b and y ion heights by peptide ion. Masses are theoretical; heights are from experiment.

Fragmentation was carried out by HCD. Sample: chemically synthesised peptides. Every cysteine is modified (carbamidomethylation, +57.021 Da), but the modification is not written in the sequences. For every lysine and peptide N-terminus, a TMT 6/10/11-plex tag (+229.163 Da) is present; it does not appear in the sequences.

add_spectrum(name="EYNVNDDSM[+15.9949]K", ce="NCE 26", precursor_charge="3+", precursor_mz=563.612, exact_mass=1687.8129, peakList=[
    (262.159,8,"y(2) 2+"),
    (305.675,29,"y(3) 2+"),
    (363.189,8,"y(4) 2+"),
    (376.276,69,"y(1)"),
    (420.702,9,"y(5) 2+"),
    (477.724,35,"y(6) 2+"),
    (522.276,49,"b(2)"),
    (523.311,50,"y(2)"),
    (527.258,10,"y(7) 2+"),
    (584.279,6,"y(8) 2+"),
    (610.343,64,"y(3)"),
    (636.319,91,"b(3)"),
    (725.370,52,"y(4)"),
    (735.387,51,"b(4)"),
    (840.397,59,"y(5)"),
    (849.430,13,"b(5)"),
    (954.440,100,"y(6)"),
    (964.457,8,"b(6)"),
    (1053.508,2,"y(7)"),
    (1079.484,6,"b(7)")
])

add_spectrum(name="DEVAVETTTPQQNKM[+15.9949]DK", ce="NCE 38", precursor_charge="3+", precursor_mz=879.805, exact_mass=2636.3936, peakList=[
    (345.197,43,"b(1)"),
    (376.276,43,"y(1)"),
    (474.240,83,"b(2)"),
    (491.303,10,"y(2)"),
    (573.308,62,"b(3)"),
    (644.345,100,"b(4)"),
    (683.382,1,"y(7) 2+"),
    (743.414,51,"b(5)"),
    (872.456,35,"b(6)"),
    (973.504,10,"b(7)"),
    (1000.539,3,"b(14) 2+"),
    (1074.552,5,"b(8)"),
    (1131.570,3,"b(16) 2+"),
    (1175.599,4,"b(9)"),
    (1400.711,1,"b(11)")
])

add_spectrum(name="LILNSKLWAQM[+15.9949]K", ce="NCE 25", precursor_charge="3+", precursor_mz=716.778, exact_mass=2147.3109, peakList=[
    (343.254,41,"b(1)"),
    (376.276,20,"y(1)"),
    (456.338,32,"b(2)"),
    (523.311,16,"y(2)"),
    (564.381,51,"b(6) 2+"),
    (569.422,16,"b(3)"),
    (620.923,88,"b(7) 2+"),
    (651.370,22,"y(3)"),
    (689.918,12,"y(7) 2+"),
    (713.963,100,"b(8) 2+"),
    (722.407,38,"y(4)"),
    (733.434,7,"y(8) 2+"),
    (749.482,70,"b(9) 2+"),
    (790.455,31,"y(9) 2+"),
    (813.511,28,"b(10) 2+"),
    (846.997,56,"y(10) 2+"),
    (887.029,22,"b(11) 2+"),
    (903.539,64,"y(11) 2+"),
    (908.486,33,"y(5)"),
    (1021.570,12,"y(6)")
])

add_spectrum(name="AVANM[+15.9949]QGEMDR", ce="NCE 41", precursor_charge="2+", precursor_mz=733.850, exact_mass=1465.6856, peakList=[
    (175.119,100,"y(1)"),
    (290.146,8,"y(2)"),
    (301.207,81,"b(1)"),
    (400.276,51,"b(2)"),
    (421.186,22,"y(3)"),
    (471.313,40,"b(3)"),
    (550.229,3,"y(4)"),
    (585.356,49,"b(4)"),
    (607.250,14,"y(5)"),
    (732.391,4,"b(5)"),
    (735.309,11,"y(6)")
])